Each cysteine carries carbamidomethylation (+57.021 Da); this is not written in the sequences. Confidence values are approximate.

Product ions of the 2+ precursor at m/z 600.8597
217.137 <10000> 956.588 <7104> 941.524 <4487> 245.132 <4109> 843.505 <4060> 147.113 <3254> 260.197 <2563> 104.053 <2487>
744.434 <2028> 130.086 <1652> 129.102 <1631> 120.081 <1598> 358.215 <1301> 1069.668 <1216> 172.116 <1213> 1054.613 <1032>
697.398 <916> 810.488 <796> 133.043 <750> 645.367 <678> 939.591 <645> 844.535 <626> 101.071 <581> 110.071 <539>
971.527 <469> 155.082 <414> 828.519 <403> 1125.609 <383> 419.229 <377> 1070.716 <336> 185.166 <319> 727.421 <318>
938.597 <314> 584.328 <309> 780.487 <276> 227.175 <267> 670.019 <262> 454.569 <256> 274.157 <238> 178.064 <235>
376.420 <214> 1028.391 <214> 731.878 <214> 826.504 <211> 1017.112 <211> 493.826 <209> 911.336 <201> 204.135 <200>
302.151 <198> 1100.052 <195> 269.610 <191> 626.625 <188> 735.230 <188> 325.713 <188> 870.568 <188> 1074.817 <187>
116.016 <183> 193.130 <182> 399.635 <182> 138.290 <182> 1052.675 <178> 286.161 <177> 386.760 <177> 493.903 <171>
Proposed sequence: MILVVRNDLK (prob. 99%)
Modifications: none | Calculated monoisotopic mass: 1199.7060 Da | Mass error: -1.0 ppm | Explained intensity: 74% | Cleavages seen: 8 of 9 | Protein's organism: Homo sapiens | Neutral mass: 1199.705 Da | Order taken from the database: R6-N7
Peak assignments:
104.053  Imm-M
129.102  y_1-H2O
130.086  y_1-NH3
147.113  y_1
217.137  a_2
227.175  int. IL
245.132  b_2
260.197  y_2
358.215  b_3
645.367  y_5
744.434  y_6
826.504  b_7
843.505  y_7
941.524  b_8
956.588  y_8
1054.613  b_9
1069.668  y_9

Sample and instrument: The analysed material came from Homo sapiens. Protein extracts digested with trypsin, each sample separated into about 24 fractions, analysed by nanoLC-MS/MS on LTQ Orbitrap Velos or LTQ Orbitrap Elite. The digest was prepared with trypsin. Tandem mass spectra were obtained by HCD.